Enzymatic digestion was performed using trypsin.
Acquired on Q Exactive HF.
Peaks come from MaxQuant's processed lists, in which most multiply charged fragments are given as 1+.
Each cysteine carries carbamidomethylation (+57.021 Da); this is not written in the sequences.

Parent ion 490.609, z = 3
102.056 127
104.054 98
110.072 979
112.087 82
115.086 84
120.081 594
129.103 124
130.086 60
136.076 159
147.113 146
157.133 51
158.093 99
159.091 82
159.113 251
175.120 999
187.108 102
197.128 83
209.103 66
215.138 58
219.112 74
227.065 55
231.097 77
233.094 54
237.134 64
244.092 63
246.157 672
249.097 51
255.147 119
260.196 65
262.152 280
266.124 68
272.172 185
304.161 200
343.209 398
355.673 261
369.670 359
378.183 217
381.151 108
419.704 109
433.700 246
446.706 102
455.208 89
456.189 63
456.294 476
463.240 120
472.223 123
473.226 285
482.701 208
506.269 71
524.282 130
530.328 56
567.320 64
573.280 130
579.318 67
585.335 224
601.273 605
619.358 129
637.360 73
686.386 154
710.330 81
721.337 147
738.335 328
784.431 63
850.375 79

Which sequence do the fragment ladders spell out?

The 3+ precursor at m/z 490.609 corresponds to a neutral mass of 1468.805 Da.

For the y series, read from the C-terminus and start from water plus a proton (19.018):
y1 175.120: +156.102 = R
y2 272.172: +97.052 = P
y3 343.209: +71.037 = A
y4 456.294: +113.085 = L/I
y5 585.335: +129.041 = E
y6 686.386: +101.051 = T
From the end of the y ladder to the whole peptide (MH+): 783.43 = a stretch that the mass alone does not identify

With a proton (1.007) as the starting point, the b ladder from the N-terminus reads:
b2 187.108: +186.101 = a gap that fits S + V (order open)
b 524.282: +337.174 = a stretch that the mass alone does not identify
b 637.360: +113.078 = L/I
b 784.431: +147.071 = F

So far the sequence reads {186.101}{337.174}LFTELAPR, with masses in place of the unread parts. L = Leu or Ile.

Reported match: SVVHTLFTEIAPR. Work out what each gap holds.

SV accounts for the 186.101 gap (calc. 186.100).
VHT accounts for the 337.174 gap (calc. 337.175).
The peptide's calculated mass is 1468.804 Da.

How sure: secure, 99%
Assigned peaks: 175.120 is y1 | 272.172 is y2 | 343.209 is y3 | 456.294 is y4 | 585.335 is y5 | 686.386 is y6 | 187.108 is b2 | 524.282 is b5 | 637.360 is b6 | 784.431 is b7 | 158.093 is y1-NH3 | 255.147 is y2-NH3 | 567.320 is y5-H2O | 506.269 is b5-H2O | 619.358 is b6-H2O | 159.113 is a2 | 197.128 is internal-TL-H2O | 215.138 is internal-TL | 231.097 is internal-TE | 237.134 is internal-VH | 102.056 is immonium E | 110.072 is immonium H | 112.087 is immonium R-NH3 | 120.081 is immonium F